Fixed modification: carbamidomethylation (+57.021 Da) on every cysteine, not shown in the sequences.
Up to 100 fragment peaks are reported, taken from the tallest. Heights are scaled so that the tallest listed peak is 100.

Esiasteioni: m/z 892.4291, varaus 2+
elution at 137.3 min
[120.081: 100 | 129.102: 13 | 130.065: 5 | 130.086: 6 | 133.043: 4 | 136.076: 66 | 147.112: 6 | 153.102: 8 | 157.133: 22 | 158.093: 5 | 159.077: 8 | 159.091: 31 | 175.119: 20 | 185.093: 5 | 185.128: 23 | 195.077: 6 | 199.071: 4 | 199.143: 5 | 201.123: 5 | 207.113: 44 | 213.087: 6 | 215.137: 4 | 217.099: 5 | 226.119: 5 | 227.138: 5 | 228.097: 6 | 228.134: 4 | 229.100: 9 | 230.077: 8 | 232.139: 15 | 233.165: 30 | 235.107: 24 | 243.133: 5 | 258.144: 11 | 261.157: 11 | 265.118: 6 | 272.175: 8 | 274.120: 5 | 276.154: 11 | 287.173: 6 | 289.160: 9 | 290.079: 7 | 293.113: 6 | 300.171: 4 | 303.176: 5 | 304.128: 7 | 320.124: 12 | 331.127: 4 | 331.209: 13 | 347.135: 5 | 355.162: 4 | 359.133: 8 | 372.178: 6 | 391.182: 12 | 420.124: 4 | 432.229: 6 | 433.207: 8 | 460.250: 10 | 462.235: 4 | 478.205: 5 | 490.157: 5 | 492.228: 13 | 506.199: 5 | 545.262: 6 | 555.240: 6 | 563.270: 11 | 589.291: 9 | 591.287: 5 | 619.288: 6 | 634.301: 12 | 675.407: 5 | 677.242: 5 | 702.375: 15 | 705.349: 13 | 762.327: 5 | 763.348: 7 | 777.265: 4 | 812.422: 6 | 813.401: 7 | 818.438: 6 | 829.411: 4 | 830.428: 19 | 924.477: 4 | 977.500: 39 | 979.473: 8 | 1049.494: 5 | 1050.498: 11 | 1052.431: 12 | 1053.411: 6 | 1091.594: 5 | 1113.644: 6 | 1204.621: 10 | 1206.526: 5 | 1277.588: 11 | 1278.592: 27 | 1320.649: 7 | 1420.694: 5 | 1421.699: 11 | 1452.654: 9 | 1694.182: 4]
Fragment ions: 175.119 [y1 +R], 232.139 [y2 +G], 331.209 [y3 +V], 460.250 [y4 +E], 589.291 [y5 +E], 702.375 [y6 +L], 830.428 [y7 +Q], 977.500 [y8 +F], 1204.621 [y10 +NL], 1420.694 [y12 +TD], 235.107 [b2 +AY], 158.093 [y1-NH3], 812.422 [y7-H2O], 813.401 [y7-NH3], 217.099 [b2-H2O], 677.242 [b6-NH3], 207.113 [a2], 372.178 [internal-LEE], 120.081 [Imm-F], 136.076 [Imm-Y]
Hits:
- AYETDNLFQLEEVGR	almost certain, 99%
Formula: C78H118N20O28
Explained intensity: 39%
Source protein: Stress response kinase A (rdoA, B4EZ69)
Residues: 115-129
Residues the ladder does not order: A1-Y2, T4-D5, N6-L7
Probably co-isolated: IFGDWLCEEAATDEK/2 at m/z 892.40, with 147.112 [y1], 261.157 [b2], 276.154 [y2], 391.182 [y3], 433.207 [b4], 492.228 [y4], 619.288 [b5], 634.301 [y6], 763.348 [y7]

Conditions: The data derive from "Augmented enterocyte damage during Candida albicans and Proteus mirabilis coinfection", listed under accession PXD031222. The study covers Candida albicans and Proteus mirabilis HI4320. Enzyme used for proteolysis: trypsin. Spectra from Q Exactive HF.